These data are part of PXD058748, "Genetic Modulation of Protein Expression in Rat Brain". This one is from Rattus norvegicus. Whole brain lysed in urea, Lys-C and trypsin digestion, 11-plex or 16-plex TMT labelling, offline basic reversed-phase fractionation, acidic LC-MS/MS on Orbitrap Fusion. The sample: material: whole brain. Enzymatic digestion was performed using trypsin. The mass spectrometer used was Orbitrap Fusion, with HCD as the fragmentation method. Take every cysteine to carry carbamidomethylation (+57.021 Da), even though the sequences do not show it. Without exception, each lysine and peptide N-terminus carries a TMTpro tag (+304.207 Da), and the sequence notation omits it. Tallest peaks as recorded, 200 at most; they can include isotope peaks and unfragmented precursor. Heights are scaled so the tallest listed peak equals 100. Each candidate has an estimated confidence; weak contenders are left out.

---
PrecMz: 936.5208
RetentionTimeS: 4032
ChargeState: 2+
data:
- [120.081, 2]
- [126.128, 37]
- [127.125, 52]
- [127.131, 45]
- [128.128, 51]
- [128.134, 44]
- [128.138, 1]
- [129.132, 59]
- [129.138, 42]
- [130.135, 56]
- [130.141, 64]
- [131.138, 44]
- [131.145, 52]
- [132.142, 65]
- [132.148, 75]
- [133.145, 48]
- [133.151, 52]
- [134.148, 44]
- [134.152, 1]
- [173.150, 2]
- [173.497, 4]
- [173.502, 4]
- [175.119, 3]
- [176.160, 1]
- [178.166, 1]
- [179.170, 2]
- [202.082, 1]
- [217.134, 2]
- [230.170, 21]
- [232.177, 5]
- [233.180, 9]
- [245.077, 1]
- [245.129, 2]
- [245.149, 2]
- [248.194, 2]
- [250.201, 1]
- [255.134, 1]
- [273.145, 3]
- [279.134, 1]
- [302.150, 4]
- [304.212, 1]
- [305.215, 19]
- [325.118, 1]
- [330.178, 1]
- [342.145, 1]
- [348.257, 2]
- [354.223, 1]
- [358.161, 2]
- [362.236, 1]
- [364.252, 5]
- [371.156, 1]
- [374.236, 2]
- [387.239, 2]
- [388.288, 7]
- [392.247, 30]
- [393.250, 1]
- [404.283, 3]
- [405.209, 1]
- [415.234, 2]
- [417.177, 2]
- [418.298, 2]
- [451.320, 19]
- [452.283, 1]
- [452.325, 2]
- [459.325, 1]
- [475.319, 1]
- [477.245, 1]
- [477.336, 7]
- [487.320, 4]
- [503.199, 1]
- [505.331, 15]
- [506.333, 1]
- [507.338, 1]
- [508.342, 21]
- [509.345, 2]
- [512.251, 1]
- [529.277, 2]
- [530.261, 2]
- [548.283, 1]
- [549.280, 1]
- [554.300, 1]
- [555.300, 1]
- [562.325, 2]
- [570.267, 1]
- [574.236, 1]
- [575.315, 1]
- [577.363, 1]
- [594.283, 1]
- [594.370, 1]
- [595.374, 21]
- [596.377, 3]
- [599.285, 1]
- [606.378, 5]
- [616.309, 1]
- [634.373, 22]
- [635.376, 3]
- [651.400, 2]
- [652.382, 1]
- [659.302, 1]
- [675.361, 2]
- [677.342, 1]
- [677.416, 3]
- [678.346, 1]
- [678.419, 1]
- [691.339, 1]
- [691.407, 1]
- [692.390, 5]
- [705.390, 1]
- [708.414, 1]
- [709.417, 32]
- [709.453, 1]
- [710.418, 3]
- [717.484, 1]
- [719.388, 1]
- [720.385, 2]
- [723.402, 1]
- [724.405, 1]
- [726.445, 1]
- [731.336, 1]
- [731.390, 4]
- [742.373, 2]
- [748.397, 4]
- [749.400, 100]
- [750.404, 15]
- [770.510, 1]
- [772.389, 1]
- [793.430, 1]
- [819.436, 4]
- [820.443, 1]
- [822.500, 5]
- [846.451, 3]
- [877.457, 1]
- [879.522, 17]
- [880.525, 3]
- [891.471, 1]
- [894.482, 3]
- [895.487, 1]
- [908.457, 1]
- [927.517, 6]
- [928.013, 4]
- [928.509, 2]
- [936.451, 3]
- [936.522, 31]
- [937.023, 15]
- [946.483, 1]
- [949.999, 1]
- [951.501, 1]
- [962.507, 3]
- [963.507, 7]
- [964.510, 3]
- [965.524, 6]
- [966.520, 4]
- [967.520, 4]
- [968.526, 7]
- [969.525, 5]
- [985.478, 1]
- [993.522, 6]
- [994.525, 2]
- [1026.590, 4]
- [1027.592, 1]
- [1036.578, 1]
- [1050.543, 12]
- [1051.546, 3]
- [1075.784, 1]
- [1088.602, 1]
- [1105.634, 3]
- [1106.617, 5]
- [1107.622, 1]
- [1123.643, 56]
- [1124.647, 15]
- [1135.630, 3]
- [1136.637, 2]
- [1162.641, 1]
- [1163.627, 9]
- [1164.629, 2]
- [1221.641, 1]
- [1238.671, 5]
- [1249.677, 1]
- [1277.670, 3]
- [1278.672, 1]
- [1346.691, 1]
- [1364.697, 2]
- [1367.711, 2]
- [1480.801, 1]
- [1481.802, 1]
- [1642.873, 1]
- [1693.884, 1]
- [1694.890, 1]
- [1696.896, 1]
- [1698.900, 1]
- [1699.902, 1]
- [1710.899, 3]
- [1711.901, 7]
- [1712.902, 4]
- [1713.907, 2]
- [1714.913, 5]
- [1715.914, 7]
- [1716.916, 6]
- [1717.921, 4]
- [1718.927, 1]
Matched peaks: {"451.320": "y1 +K", "508.342": "y2 +G", "595.374": "y3 +S", "709.417": "y4 +N", "822.500": "y5 +I", "879.522": "y6 +G", "1026.590": "y7 +F", "1123.643": "y8 +P", "562.325": "y8(2+)", "1238.671": "y9 +D", "1367.711": "y10 +E", "1480.801": "y11 +L", "392.247": "b1 +S", "505.331": "b2 +L", "634.373": "b3 +E", "749.400": "b4 +D", "846.451": "b5 +P", "993.522": "b6 +F", "1050.543": "b7 +G", "1163.627": "b8 +I", "1277.670": "b9 +N", "1364.697": "b10 +S", "577.363": "y3-H2O", "691.407": "y4-H2O", "692.390": "y4-NH3", "1105.634": "y8-H2O", "1106.617": "y8-NH3", "1221.641": "y9-NH3", "675.361": "y10-H2O(2+)", "487.320": "b2-H2O", "731.390": "b4-H2O", "1346.691": "b10-H2O", "364.252": "a1", "477.336": "a2", "606.378": "a3", "965.524": "a6", "1135.630": "a8", "1249.677": "a9", "927.517": "precursor-H2O(2+)", "936.522": "precursor(2+)", "202.082": "NS internal", "217.134": "PF-CO internal", "245.077": "ED internal", "245.129": "PF internal", "302.150": "PFG internal", "358.161": "LED internal", "415.234": "PFGI internal", "417.177": "DPFG internal", "529.277": "PFGIN internal", "616.309": "PFGINS internal", "120.081": "immonium F", "305.215": "intact tag", "126.128": "reporter ion", "127.125": "reporter ion", "127.131": "reporter ion", "128.128": "reporter ion", "128.134": "reporter ion", "128.138": "reporter ion", "129.132": "reporter ion", "129.138": "reporter ion", "130.135": "reporter ion", "130.141": "reporter ion", "131.138": "reporter ion", "131.145": "reporter ion", "132.142": "reporter ion", "132.148": "reporter ion", "133.145": "reporter ion", "133.151": "reporter ion", "134.148": "reporter ion", "134.152": "reporter ion", "393.250": "b1 isotope", "452.325": "y1 isotope", "506.333": "b2 isotope", "509.345": "y2 isotope", "596.377": "y3 isotope", "635.376": "b3 isotope", "710.418": "y4 isotope", "750.404": "b4 isotope", "880.525": "y6 isotope", "928.013": "precursor-H2O(2+) isotope", "928.509": "precursor-H2O(2+) 2nd isotope", "937.023": "precursor(2+) isotope", "966.520": "a6 isotope", "967.520": "a6 2nd isotope", "994.525": "b6 isotope", "1027.592": "y7 isotope", "1051.546": "b7 isotope", "1107.622": "y8-NH3 isotope", "1124.647": "y8 isotope", "1136.637": "a8 isotope", "1164.629": "b8 isotope", "1278.672": "b9 isotope", "1481.802": "y11 isotope"}
Call: SLEDPFGINSGK (0.99)
Formula: C71[13C]14H136N16[15N]4O26
Calculated monoisotopic mass: 1871.0286 Da
Error: -0.8 ppm
Matched intensity: 86%
Cleavages seen: 11 of 11
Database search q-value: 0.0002
Source protein: Integrin alpha-1 (Itga1, P18614)
Residues: 1033-1044
Species: Rattus norvegicus
Neutral mass: 1871.027 Da
Order not shown by the fragments: none